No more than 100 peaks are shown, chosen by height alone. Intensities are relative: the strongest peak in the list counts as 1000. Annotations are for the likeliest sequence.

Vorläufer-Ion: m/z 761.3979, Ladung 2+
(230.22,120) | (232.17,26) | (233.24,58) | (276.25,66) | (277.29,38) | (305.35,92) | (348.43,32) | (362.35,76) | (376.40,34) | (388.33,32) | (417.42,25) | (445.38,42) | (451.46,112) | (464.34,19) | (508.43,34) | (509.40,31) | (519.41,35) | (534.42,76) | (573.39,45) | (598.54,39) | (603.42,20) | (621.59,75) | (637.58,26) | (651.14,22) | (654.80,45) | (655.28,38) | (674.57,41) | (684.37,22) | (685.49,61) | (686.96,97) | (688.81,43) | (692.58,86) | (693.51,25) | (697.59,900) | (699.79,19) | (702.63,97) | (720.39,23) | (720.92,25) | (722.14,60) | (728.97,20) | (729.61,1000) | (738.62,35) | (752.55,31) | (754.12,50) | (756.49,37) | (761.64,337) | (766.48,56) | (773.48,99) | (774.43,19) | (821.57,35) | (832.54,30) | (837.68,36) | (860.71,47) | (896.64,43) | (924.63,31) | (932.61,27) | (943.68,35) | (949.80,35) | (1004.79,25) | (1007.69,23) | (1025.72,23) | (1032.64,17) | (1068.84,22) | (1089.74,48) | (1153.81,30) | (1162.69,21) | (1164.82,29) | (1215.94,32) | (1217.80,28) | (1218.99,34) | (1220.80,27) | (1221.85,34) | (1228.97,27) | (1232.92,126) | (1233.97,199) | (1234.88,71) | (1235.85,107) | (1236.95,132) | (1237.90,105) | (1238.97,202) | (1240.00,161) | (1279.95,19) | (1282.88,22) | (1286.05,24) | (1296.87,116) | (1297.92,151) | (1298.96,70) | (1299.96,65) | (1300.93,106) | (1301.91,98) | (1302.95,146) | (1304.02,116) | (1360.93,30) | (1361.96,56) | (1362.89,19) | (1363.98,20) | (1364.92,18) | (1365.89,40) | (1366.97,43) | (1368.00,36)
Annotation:
| m/z | ion |
|---|---|
| 362.35 | b1 |
| 451.46 | y1 |
| 598.54 | y2 |
| 685.49 | y3 |
| 756.49 | y4 |
| 766.48 | b4 |
| 924.63 | b6 |
Top hit: (tmtpro)-GM(ox)QEASM(ox)K(tmtpro) (very likely)
PTMs: a TMTpro tag on the N-terminus, oxidation on M2, oxidation on M7 and a TMTpro tag on K8; Calculated mass: 1520.7824 Da; Share of listed intensity explained: 5%; Bond coverage: 5 of 7; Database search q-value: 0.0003; Order not fixed by the main ion series: M2-E4

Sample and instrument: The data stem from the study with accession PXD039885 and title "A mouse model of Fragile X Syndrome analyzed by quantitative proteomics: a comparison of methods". This sample is of Mus musculus origin. Conditions of this sample: material: cerebellum; tmt mix: wild type and Fmr1 knockout. The digesting enzyme was trypsin. Measured on Orbitrap Eclipse (HCD). Fragment m/z values are accurate only to about 0.5.